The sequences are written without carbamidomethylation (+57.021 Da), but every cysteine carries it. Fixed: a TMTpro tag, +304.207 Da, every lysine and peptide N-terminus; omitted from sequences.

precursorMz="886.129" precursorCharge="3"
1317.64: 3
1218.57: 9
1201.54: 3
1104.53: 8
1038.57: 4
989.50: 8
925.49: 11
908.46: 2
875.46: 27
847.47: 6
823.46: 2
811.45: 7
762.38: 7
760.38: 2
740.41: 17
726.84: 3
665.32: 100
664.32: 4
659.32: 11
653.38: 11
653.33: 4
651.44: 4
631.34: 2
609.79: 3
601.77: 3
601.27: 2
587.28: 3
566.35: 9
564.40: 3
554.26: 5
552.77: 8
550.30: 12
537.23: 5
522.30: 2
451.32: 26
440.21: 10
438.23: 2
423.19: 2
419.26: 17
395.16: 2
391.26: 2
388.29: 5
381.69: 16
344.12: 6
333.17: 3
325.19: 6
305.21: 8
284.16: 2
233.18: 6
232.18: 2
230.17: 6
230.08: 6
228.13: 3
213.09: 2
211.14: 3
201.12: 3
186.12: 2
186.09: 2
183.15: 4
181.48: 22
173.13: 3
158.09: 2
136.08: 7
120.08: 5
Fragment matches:
  451.32 y1
  566.35 y2
  653.38 y3
  740.41 y4
  811.45 y5
  925.49 y6
  1038.57 y7
  419.26 b1
  550.30 b2
  665.32 b3
  762.38 b4
  875.46 b5
  989.50 b6
  1104.53 b7
  1218.57 b8
  1317.64 b9
  908.46 y6-NH3
  1201.54 b8-NH3
  391.26 a1
  522.30 a2
  847.47 a5
  158.09 internal NA-CO
  173.13 internal VT-CO
  183.15 internal PL-CO
  186.09 internal NA
  201.12 internal VT
  211.14 internal PL
  213.09 internal DP
  228.13 internal LN
  230.08 internal ND
  325.19 internal PLN
  344.12 internal NDN
  440.21 internal DPLN
  554.26 internal PLNDN
  653.33 internal PLNDNV
  305.21 tag ion
Proposed peptide: NMDPLNDNVTSLLNASSDK, 99%
Modifications: only the fixed ones
Molecular formula: C99[13C]14H188N26[15N]4O40S
Calculated monoisotopic mass: 2655.3671 Da
Share of listed intensity explained: 73%
Cleavages seen: 16 of 18
Observed mass: 2655.365 Da

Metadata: Organisms in this study: Homo sapiens and Mus musculus. The protein sample was treated with trypsin for digestion. For these measurements the instrument was Orbitrap Eclipse and fragmentation was done by HCD.